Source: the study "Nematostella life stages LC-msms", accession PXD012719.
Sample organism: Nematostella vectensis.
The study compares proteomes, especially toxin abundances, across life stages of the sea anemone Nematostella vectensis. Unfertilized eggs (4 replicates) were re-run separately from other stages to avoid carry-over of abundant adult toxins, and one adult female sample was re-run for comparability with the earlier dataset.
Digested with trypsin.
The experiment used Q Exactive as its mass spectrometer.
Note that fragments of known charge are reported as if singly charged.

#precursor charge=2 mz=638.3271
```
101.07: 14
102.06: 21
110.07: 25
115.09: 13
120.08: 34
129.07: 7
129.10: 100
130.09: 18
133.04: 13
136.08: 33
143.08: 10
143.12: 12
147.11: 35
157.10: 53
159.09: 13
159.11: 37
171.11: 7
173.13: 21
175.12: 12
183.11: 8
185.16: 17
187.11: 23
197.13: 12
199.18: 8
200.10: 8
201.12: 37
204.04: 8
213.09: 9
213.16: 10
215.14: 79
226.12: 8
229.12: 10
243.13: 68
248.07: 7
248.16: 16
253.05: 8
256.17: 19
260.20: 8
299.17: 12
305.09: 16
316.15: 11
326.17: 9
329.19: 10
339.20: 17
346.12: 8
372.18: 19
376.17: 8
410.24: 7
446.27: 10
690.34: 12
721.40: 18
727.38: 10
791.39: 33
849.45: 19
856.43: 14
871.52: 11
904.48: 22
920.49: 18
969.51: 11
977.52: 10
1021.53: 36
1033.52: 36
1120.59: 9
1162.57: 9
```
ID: LEELTEDWLK (firm)
Mods: none | Elemental formula: C58H90N12O20 | Calculated mass: 1274.6394 Da | Error: +0.2 ppm | Bonds covered: 8 of 9 | Measured neutral mass: 1274.640 Da | Peptide ends: one end was not made by the enzyme | Stretches of unproven order: E6-D7
Ion assignments: 147.11 is y1, 260.20 is y2, 446.27 is y3, 690.34 is y5, 791.39 is y6, 904.48 is y7, 1033.52 is y8, 1162.57 is y9, 243.13 is b2, 372.18 is b3, 129.10 is y1-H2O, 130.09 is y1-NH3, 215.14 is a2, 346.12 is internal TED, 102.06 is imm(E), 159.09 is imm(W)